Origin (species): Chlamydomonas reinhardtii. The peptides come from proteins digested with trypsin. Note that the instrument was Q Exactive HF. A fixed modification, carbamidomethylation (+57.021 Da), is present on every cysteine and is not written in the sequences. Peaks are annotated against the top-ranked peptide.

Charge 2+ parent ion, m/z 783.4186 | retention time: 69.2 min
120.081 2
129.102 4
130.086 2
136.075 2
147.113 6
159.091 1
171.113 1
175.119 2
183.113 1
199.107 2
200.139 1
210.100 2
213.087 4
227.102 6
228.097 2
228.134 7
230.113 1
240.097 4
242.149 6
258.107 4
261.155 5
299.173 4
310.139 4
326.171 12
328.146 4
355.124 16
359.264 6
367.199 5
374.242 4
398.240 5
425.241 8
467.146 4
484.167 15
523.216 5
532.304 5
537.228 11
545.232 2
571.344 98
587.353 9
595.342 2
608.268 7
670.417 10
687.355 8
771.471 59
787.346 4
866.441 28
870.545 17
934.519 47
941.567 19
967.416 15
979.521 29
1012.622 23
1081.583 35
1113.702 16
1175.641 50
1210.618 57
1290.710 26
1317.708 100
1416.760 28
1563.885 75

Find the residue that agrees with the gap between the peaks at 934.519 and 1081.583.
gap=147.064; residue=phenylalanine (F); residue mass=147.068

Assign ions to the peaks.
147.113: y1+ +K, 359.264: y3+ +IV, 571.344: y5+ +PD, 670.417: y6+ +V, 771.471: y7+ +T, 934.519: y8+ +Y, 1081.583: y9+ +F, 1210.618: y10+ +E, 228.134: b3+ +GGL, 129.102: y1-H2O+, 130.086: y1-NH3+, 532.304: y9-H2O++, 200.139: a3+, 299.173: int GLQ, 326.171: int PDI, 425.241: int VPDI, 120.081: F immonium, 136.075: Y immonium

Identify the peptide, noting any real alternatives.
GGLQEFYTVPDIVK, high

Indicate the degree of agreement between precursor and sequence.
A theoretical m/z of 783.4141 puts the error at +5.7 ppm.

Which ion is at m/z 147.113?
m/z 147.113, ion y1+, the last residue (K), charge 1+.

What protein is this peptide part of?
Eukaryotic translation initiation factor 3 subunit L (CHLRE_17g697450v5, A0A2K3CNQ0), residues 2 to 15.